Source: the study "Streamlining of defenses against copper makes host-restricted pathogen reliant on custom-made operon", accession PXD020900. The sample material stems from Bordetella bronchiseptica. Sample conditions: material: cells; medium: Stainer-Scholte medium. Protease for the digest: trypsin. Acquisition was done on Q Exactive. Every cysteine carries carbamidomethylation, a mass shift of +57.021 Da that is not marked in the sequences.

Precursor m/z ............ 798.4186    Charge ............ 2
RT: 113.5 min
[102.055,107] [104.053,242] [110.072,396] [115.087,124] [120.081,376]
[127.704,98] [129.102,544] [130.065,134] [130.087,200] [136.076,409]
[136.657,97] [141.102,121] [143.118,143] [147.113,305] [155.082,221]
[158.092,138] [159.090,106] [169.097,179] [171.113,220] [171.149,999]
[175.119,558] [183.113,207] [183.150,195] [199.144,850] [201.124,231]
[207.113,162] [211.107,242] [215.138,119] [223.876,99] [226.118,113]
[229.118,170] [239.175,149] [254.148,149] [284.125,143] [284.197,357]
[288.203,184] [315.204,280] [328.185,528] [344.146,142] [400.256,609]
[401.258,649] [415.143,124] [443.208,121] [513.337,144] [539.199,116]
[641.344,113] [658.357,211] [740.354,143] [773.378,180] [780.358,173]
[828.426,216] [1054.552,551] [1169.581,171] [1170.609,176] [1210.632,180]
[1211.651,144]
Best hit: VVEVDPAIDQGSAPAK - 99%
Modifications: none
Chemical formula: C69H114N18O25
Share of listed intensity explained: 39%
Taxon: Bordetella bronchiseptica
Peak labels: {"E immonium": 102.06, "y1-H2O+": 129.10, "y1-NH3+": 130.09, "y1+": 147.11, "a2+": 171.15, "b2+": 199.14, "y2-NH3+": 201.12, "internal DPA": 284.13, "y3+": 315.20, "b3+": 328.19, "internal EVD": 344.15, "y7+": 658.36, "y8+": 773.38, "y11+": 1054.55, "y12+": 1169.58}